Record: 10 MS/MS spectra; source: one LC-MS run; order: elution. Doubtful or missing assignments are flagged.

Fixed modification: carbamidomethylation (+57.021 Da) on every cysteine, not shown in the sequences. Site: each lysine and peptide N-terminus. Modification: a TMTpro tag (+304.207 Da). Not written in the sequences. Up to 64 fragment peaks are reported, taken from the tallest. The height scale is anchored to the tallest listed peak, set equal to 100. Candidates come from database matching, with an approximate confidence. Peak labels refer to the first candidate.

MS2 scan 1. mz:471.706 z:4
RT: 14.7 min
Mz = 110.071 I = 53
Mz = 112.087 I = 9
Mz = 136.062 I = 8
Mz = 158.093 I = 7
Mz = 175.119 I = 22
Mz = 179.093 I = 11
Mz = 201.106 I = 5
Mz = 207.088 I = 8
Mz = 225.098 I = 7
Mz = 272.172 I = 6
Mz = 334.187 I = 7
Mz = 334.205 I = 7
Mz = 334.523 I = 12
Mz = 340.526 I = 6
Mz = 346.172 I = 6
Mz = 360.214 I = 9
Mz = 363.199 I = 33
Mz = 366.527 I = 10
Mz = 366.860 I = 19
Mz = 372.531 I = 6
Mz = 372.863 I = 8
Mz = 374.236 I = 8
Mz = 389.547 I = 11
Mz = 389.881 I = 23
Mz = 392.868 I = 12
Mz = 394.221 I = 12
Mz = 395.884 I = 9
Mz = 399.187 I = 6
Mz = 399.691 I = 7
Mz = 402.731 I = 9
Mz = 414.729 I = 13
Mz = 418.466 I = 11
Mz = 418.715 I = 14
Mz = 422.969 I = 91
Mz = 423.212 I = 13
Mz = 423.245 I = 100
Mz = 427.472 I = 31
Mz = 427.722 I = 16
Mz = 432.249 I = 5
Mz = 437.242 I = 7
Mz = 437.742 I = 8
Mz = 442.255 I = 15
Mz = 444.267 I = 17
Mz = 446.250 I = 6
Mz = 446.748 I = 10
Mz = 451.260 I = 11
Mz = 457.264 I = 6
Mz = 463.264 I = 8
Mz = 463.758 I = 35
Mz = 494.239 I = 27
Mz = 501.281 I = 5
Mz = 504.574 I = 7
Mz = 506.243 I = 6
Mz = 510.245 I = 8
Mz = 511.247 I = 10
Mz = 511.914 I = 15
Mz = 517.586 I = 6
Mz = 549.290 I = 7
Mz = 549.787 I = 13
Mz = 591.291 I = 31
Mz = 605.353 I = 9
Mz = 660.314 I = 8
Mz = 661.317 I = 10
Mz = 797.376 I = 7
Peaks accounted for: 110.071: imm. H, 112.087: imm. R-NH3, 158.093: y1-NH3, 175.119: y1, 334.205: b3-H3PO4++, 346.172: y3-NH3, 363.199: y3, 399.187: y7-H3PO4++, 402.731: b4-H3PO4++, 446.250: b5-H3PO4++, 494.239: y4, 591.291: y5, 660.314: y6-H3PO4, 797.376: y7-H3PO4
Proposed peptides:
- RHS[Phospho]HSHS[Phospho]PMSTR - 95%

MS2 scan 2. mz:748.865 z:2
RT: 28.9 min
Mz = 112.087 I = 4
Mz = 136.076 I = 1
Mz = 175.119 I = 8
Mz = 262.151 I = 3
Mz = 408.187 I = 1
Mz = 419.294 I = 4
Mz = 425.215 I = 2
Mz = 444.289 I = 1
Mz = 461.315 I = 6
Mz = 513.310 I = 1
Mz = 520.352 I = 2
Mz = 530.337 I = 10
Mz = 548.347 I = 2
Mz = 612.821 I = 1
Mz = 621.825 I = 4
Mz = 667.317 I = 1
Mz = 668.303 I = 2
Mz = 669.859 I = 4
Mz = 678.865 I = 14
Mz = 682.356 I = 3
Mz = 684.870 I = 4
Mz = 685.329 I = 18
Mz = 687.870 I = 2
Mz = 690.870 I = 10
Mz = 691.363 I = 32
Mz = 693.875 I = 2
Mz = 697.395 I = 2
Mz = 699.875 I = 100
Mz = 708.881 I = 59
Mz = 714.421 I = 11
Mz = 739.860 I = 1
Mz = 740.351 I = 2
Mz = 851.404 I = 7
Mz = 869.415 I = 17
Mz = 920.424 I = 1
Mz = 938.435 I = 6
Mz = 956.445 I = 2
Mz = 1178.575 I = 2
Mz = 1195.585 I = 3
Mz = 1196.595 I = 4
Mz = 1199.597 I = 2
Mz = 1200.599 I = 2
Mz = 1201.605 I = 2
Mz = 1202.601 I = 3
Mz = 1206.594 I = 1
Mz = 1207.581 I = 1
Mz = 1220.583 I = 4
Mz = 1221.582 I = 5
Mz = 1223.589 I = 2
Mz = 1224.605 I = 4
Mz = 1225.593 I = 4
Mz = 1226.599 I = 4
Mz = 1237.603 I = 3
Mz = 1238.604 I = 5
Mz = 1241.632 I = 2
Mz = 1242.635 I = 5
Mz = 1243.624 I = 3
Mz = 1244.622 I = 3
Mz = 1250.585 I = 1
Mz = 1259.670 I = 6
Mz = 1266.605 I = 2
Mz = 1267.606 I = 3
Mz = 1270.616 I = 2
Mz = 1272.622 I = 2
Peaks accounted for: 112.087: imm. R-NH3, 136.076: imm. Y, 175.119: y1, 262.151: y2, 408.187: y3-NH3, 425.215: y3, 461.315: b1, 520.352: a2, 530.337: b2-H2O, 548.347: b2, 612.821: b8-H3PO4++, 667.317: y5-H2O, 668.303: y5-NH3, 685.329: y5, 699.875: precursor-H3PO4++, 714.421: b4-H3PO4, 739.860: precursor-H2O++, 740.351: precursor-NH3++, 851.404: y7-H3PO4, 938.435: y8-H3PO4
Proposed peptides:
- RSPS[Phospho]PYYSR - 55%
- RS[Phospho]PSPYYSR - 40%
The fragments leave the site open.

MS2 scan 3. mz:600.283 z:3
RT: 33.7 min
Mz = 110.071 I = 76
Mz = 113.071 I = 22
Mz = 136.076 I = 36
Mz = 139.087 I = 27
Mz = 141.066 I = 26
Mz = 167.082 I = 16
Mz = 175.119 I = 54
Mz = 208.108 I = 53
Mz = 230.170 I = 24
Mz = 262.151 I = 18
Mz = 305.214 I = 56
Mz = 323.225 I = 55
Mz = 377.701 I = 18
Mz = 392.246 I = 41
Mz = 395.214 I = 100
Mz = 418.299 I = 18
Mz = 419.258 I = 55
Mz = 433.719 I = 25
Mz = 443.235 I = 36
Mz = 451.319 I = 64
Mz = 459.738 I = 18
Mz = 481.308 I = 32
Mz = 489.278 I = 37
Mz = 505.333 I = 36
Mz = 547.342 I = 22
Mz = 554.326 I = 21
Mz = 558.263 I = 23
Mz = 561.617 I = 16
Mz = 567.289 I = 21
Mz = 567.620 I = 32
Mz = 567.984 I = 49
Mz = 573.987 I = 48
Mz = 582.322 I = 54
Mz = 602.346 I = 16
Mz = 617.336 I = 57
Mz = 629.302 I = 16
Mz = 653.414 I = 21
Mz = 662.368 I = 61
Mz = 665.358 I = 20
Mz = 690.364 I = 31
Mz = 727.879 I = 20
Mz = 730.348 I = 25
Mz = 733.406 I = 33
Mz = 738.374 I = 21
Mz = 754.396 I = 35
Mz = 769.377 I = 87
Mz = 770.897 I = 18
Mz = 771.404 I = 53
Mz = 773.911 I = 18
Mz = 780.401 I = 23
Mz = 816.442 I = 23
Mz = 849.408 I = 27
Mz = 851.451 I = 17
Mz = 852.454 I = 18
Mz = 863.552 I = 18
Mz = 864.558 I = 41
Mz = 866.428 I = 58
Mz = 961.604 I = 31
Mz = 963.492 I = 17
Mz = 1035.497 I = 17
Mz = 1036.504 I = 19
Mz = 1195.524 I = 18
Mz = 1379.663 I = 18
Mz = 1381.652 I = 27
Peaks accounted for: 110.071: imm. H, 136.076: imm. Y, 175.119: y1, 262.151: y2, 305.214: tag ion, 419.258: b1, 433.719: y7++, 554.326: a2, 567.620: precursor-H3PO4+++, 582.322: b2, 738.374: b4-H3PO4, 769.377: y6, 849.408: y7-NH3, 866.428: y7, 963.492: y8
Proposed peptides:
- NYSS[Phospho]PPPCHLSR - 80%
- NYS[Phospho]SPPPCHLSR - 20%
The fragments leave the site open.

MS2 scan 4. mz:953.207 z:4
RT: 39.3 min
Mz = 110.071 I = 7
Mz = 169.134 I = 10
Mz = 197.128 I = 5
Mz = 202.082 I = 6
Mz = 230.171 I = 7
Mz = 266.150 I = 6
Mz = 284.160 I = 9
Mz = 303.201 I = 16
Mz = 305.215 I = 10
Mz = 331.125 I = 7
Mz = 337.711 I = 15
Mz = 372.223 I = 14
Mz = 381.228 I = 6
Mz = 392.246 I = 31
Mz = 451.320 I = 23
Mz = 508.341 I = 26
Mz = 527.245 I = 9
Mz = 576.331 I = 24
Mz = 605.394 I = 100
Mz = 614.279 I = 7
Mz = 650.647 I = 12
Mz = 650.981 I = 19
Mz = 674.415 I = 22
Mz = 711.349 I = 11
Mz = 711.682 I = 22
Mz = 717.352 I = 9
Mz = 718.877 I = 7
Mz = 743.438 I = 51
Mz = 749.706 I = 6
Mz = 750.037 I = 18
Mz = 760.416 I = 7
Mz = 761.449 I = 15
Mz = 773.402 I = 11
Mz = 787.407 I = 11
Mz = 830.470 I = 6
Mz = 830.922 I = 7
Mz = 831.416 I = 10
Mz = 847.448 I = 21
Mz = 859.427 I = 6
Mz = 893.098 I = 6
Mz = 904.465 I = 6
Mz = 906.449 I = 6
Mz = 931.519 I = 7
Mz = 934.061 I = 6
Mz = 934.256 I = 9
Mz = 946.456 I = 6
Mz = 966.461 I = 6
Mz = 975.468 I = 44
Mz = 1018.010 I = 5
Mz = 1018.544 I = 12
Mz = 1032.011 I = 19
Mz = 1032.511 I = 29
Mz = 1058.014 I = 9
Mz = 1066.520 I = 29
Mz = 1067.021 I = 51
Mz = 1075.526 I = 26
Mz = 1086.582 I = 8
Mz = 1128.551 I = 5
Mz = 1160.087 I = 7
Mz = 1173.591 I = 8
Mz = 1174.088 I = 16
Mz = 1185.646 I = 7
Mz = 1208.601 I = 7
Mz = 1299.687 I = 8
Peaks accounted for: 110.071: imm. H, 169.134: int. PV-CO, 197.128: int. PV, 202.082: int. SN, 266.150: int. SPV-H2O, 284.160: int. SPV, 303.201: y3++, 305.215: tag ion, 331.125: int. SNE, 337.711: y4-H3PO4++, 381.228: y5-H3PO4++, 392.246: b1, 451.320: y1, 508.341: y2, 527.245: int. PVSNE, 576.331: b3, 605.394: y3, 614.279: int. PVSNES, 650.647: b17+++, 650.981: b17+++ isotope, 674.415: y4-H3PO4, 717.352: b19+++, 718.877: b12++, 749.706: b20+++, 760.416: b5, 761.449: y5-H3PO4, 787.407: b13++, 830.922: b14++, 847.448: b6, 859.427: y5, 946.456: y6, 966.461: b17-H2O++, 975.468: b17++, 1032.011: b18++, 1032.511: b18++ isotope, 1066.520: b19-H2O++, 1067.021: b19-NH3++, 1075.526: b19++, 1086.582: b9, 1173.591: b21++, 1174.088: b21++ isotope, 1185.646: b10, 1299.687: b11
Proposed peptides:
- SPSPSSPAAVNHHSSSDISPVSNESTSSS[Phospho]PGK - 98%

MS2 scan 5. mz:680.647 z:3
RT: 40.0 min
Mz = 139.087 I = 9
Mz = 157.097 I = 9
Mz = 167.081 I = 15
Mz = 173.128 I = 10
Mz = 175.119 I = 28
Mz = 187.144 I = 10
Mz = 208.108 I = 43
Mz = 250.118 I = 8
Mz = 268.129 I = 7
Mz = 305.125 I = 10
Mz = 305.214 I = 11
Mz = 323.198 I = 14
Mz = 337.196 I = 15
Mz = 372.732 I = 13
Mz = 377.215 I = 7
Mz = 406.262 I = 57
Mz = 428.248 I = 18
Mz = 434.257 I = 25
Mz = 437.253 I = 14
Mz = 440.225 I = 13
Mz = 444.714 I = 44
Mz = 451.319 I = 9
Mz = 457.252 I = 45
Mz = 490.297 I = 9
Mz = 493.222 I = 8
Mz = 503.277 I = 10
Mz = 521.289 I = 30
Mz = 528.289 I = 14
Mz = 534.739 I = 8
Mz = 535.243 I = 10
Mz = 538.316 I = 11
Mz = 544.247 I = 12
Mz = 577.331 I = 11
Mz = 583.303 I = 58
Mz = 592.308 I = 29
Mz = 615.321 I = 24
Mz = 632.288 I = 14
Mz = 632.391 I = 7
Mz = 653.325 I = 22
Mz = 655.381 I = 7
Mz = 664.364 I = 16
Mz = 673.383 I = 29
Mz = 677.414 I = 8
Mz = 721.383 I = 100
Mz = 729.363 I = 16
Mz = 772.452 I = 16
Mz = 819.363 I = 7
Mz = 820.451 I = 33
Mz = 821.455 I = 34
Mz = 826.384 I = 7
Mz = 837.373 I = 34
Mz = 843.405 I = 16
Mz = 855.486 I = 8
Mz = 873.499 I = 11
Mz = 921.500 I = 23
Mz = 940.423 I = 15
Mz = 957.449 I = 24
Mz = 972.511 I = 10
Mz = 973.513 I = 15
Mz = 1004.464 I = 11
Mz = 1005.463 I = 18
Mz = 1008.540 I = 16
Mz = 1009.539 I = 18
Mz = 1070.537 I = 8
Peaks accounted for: 175.119: y1, 305.214: tag ion, 377.215: y3, 406.262: a1, 434.257: b1, 490.297: y4, 503.277: b2-H2O, 521.289: b2, 577.331: y5, 653.325: a3, 664.364: y6, 721.383: y7, 820.451: y8, 821.455: y8 isotope, 837.373: b5-H3PO4, 921.500: y9, 1008.540: y10, 1009.539: y10 isotope
Proposed peptides:
- ESCSS[Phospho]PSTVGSSLTTR - 65%
- ESCS[Phospho]SPSTVGSSLTTR - 30%
The fragments leave the site open.

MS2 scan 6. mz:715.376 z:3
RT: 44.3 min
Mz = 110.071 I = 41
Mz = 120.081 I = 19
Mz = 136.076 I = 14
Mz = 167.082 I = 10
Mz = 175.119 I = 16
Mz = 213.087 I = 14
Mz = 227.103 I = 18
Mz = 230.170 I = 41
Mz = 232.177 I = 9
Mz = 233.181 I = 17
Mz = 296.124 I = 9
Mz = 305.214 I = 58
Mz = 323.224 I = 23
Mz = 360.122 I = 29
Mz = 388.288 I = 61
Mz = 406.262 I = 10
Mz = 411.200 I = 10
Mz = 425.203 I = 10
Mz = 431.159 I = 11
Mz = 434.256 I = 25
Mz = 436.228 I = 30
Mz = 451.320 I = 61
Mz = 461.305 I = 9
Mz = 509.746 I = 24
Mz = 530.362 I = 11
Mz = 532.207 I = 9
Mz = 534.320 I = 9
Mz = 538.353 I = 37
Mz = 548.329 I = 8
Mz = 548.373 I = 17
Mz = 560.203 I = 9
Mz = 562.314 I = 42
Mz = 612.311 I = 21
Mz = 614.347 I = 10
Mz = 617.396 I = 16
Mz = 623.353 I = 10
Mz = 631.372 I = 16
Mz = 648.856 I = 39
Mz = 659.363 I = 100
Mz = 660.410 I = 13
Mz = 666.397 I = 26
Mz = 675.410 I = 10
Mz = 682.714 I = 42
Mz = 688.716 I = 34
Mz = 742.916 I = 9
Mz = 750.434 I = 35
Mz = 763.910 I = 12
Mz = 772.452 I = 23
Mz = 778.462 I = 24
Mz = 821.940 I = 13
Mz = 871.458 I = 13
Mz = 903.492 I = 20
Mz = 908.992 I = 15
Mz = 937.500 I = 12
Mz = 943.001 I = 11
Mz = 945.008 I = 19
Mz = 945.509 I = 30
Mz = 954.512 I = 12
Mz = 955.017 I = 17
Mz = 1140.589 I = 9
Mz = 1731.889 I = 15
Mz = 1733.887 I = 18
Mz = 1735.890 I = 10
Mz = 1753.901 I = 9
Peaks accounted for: 305.214: tag ion, 406.262: a1, 434.256: b1, 451.320: y1, 534.320: a2, 538.353: y2, 562.314: b2, 612.311: y8-H2O++, 614.347: b8++, 631.372: a3, 648.856: b9-H3PO4++, 659.363: b3, 682.714: precursor-H3PO4+++, 742.916: y11-H3PO4++, 750.434: y4, 772.452: b4, 903.492: b5
Proposed peptides:
- EQPLMPARS[Phospho]PDSK - 99%

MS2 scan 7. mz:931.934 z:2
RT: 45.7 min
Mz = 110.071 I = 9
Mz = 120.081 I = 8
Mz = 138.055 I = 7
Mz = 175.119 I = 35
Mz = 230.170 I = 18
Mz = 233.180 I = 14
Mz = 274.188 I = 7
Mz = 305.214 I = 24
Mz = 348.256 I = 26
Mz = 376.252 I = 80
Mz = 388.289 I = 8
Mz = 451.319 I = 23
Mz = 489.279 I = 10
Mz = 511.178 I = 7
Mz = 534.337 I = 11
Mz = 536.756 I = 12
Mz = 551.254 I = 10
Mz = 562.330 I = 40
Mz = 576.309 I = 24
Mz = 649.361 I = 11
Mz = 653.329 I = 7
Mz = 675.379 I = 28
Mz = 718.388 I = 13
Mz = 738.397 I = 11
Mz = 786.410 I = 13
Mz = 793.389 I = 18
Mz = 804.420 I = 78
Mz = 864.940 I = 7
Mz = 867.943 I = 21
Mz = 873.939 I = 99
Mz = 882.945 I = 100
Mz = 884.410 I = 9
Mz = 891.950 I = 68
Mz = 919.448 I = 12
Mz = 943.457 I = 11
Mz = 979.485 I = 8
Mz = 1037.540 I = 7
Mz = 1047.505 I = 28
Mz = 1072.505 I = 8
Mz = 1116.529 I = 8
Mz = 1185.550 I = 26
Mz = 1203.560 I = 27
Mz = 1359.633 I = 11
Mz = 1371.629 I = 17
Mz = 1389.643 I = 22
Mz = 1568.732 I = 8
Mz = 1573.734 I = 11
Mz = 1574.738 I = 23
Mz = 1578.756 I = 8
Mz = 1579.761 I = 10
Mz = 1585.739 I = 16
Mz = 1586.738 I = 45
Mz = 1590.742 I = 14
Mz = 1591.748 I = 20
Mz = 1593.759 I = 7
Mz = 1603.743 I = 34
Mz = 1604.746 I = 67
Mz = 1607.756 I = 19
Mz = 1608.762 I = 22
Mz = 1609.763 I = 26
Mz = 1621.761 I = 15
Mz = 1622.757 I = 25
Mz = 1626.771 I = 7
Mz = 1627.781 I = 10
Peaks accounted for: 175.119: y1, 274.188: y2, 305.214: tag ion, 348.256: a1, 376.252: b1, 489.279: y4, 534.337: a2, 562.330: b2, 576.309: y5, 649.361: b3, 675.379: y6, 718.388: b4-H3PO4, 786.410: y7-H2O, 804.420: y7, 882.945: precursor-H3PO4++, 919.448: y8, 1047.505: y9, 1116.529: y10-H3PO4, 1203.560: y11-H3PO4, 1389.643: y12-H3PO4
Proposed peptides:
- AWSS[Phospho]QDEVSTNVR - 99%

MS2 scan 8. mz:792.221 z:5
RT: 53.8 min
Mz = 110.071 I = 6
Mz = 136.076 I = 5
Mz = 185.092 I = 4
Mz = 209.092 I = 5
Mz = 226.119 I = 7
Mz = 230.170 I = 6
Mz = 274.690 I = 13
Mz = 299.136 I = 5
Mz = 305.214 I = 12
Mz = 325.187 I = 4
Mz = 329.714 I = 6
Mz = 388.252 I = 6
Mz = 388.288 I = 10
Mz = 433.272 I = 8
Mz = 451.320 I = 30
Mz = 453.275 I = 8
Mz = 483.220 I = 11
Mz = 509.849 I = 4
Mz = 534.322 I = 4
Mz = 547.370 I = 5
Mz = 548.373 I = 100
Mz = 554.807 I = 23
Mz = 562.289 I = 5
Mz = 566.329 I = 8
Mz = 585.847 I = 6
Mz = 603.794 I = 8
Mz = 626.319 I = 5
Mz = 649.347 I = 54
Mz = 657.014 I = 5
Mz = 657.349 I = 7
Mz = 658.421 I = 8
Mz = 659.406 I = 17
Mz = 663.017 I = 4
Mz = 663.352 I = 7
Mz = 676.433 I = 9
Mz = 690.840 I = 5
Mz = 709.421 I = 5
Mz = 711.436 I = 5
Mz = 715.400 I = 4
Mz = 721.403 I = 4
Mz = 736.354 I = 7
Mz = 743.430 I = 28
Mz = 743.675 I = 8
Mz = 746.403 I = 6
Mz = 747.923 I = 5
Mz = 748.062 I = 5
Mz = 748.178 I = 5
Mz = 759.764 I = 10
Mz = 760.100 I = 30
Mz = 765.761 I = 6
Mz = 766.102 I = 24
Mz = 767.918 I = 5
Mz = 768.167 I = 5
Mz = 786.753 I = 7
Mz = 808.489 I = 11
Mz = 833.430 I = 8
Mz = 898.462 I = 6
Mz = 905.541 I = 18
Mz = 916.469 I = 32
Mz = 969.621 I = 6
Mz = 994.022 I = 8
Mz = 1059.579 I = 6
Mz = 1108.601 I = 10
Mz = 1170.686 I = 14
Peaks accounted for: 274.690: y2++, 305.214: tag ion, 325.187: int. PLGG, 433.272: b1, 451.320: y1, 483.220: int. PQQE, 534.322: b2, 548.373: y2, 566.329: int. PLGGIQ, 649.347: b3, 658.421: y3-H2O, 659.406: y3-NH3, 676.433: y3, 746.403: b4, 833.430: b5, 916.469: b6-H3PO4
Proposed peptides:
- QTDPST[Phospho]PQQESSKPLGGIQPSSQTIQPK - 65%
- QTDPSTPQQESSKPLGGIQPS[Phospho]SQTIQPK - 5%
The fragments leave the site open.

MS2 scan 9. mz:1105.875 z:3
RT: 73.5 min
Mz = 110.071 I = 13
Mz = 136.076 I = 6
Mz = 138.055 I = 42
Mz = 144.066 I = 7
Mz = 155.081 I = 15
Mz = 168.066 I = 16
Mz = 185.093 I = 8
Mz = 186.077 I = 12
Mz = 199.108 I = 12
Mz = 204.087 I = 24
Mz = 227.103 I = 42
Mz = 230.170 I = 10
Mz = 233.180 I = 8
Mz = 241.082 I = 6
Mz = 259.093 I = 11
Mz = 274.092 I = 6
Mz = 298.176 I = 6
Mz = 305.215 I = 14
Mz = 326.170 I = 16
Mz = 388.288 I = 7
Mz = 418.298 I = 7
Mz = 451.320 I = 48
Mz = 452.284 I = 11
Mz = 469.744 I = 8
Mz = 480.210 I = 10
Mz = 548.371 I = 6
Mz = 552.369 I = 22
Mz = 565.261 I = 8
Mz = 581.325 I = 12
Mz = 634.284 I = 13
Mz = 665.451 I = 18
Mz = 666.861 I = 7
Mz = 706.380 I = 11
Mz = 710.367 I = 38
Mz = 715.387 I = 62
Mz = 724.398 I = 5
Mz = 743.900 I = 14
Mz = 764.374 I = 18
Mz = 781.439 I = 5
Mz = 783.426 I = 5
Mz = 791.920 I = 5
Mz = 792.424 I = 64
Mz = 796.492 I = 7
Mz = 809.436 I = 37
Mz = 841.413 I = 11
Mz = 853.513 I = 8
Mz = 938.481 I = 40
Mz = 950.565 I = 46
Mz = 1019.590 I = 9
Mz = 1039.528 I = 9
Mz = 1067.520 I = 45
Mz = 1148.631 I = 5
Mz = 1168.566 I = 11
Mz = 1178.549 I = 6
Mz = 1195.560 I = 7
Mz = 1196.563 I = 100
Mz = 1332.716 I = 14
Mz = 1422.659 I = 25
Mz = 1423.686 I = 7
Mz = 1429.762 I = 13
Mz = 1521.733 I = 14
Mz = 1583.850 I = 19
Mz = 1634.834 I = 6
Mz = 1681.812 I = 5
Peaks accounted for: 155.081: int. PG, 185.093: int. PS, 199.108: int. EP-CO, 227.103: int. EP, 241.082: int. EE-H2O, 259.093: int. EE, 305.215: tag ion, 326.170: int. PEV, 451.320: y1, 452.284: b1, 552.369: y2, 565.261: int. PGPPSE, 581.325: b2, 665.451: y3, 666.861: y10-H3PO4++, 710.367: b3, 715.387: y11-H3PO4++, 743.900: y12-H3PO4++, 764.374: y11++, 781.439: a4, 792.424: y13-H3PO4++, 796.492: y4, 809.436: b4, 841.413: y13++, 853.513: y5, 938.481: b5, 950.565: y6, 1019.590: y7-H3PO4, 1039.528: a6, 1067.520: b6, 1148.631: y8-H3PO4, 1168.566: a7, 1178.549: b7-H2O, 1196.563: b7, 1332.716: y10-H3PO4, 1422.659: b9, 1429.762: y11-H3PO4, 1521.733: b10, 1583.850: y13-H3PO4, 1681.812: y13
Proposed peptides:
- FEEVEEEPEVIPGPPSES[Phospho]PGMLTK - 95%

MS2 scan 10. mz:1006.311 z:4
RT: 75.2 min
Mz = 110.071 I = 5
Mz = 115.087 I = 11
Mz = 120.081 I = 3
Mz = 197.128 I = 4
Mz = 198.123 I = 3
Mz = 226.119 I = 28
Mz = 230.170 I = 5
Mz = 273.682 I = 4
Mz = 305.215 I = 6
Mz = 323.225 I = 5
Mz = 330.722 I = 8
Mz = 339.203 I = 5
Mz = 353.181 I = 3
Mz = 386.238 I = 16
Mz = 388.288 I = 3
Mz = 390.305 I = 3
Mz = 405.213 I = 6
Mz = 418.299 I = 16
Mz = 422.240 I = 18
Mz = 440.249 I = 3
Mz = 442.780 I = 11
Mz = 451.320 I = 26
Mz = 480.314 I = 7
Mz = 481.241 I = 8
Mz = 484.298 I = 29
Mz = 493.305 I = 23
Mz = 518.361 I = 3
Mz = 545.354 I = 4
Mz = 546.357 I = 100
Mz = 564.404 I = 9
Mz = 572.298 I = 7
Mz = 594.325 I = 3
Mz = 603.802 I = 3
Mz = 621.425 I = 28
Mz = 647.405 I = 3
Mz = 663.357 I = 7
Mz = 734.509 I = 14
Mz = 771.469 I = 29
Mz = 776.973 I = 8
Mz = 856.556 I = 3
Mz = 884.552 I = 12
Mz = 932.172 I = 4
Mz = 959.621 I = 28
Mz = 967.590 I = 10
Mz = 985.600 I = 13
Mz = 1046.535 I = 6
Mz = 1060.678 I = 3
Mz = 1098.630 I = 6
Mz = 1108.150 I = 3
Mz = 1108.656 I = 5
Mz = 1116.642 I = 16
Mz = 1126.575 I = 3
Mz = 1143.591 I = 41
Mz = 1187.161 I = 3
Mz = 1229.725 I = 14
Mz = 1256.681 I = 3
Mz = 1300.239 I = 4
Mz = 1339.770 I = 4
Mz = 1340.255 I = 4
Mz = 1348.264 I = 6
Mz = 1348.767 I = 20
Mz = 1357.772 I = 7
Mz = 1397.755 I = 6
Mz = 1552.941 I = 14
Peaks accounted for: 198.123: int. QP-CO, 226.119: int. QP, 305.215: tag ion, 339.203: int. PQI, 353.181: int. PPSA, 390.305: a1, 418.299: b1, 440.249: int. PQIT, 451.320: y1, 480.314: y6++, 481.241: int. PPSAQ, 518.361: a2, 546.357: b2, 564.404: y2, 594.325: int. PPLGQT, 621.425: y3, 734.509: y4, 771.469: b4, 776.973: y12++, 856.556: a5, 884.552: b5, 959.621: y6, 967.590: b6-H2O, 985.600: b6, 1060.678: y7, 1098.630: b7-H2O, 1108.150: y18-H3PO4++, 1108.656: y18-H3PO4++ isotope, 1116.642: b7, 1229.725: b8, 1256.681: y20++, 1340.255: b22-H3PO4++, 1348.264: y23-H3PO4++, 1552.941: y12
Proposed peptides:
- LQPQITMIPPSAQPPRTQT[Phospho]PPLGQTPQLGLK - 70%
- LQPQITMIPPSAQPPRT[Phospho]QTPPLGQTPQLGLK - 25%
The fragments leave the site open.

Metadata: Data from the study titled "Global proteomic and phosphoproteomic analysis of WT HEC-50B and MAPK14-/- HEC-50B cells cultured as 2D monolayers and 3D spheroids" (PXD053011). The sample was obtained from Homo sapiens. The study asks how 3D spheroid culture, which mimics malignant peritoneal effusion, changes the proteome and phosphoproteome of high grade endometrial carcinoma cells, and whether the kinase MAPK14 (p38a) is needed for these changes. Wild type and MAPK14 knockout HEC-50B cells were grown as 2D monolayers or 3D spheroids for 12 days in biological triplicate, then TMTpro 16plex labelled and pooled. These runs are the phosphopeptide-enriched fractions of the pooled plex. Experimental condition: strain: HEC-50B; material: cells; time: 12 days culture; extract: phosphopeptides (Fe-NTA enrichment); mixed conditions: wild type and MAPK14 knockout, 2D monolayer and 3D spheroid; fraction: 1. Enzyme used for proteolysis: trypsin. Instrument: Orbitrap Exploris 480, HCD.